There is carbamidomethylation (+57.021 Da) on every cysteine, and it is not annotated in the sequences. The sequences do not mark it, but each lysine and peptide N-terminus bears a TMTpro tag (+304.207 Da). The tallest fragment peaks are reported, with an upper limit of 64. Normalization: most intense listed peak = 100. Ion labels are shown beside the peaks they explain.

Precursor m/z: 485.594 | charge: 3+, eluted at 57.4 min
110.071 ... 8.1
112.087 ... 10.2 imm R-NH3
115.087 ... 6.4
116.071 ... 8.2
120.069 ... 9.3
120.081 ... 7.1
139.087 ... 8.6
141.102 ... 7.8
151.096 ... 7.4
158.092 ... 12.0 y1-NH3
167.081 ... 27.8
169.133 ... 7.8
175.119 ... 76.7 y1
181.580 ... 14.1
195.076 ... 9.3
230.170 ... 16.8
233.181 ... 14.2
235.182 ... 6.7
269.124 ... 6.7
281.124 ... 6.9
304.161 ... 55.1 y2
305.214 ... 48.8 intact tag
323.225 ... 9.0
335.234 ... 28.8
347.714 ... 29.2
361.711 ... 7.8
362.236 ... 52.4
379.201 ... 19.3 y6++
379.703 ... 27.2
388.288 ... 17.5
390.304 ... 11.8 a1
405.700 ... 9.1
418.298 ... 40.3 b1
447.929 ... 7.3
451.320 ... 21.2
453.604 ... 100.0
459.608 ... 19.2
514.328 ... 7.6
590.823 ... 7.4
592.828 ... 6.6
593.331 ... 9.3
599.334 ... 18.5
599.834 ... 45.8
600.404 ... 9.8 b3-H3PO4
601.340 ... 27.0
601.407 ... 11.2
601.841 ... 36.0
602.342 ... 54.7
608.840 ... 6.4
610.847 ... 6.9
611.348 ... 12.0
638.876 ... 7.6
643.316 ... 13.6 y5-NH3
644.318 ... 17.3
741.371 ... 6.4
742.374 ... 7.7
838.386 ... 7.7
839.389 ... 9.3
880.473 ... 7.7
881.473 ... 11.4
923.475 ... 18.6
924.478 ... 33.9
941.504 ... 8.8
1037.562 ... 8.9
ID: LLS[Phospho]PAREER [confident, 99%]
Mods: phosphorylation on S3
Calculated monoisotopic mass: 1453.7615 Da
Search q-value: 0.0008
Protein's organism: Homo sapiens
Order not shown by the fragments: L2-S3, P4-E7

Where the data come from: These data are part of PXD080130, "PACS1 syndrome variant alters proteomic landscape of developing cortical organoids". Source organism: Homo sapiens. Experimental condition: material: cortical organoids. Protein cleavage by trypsin. Instrument used: Orbitrap Fusion Lumos. Fragmentation used: HCD.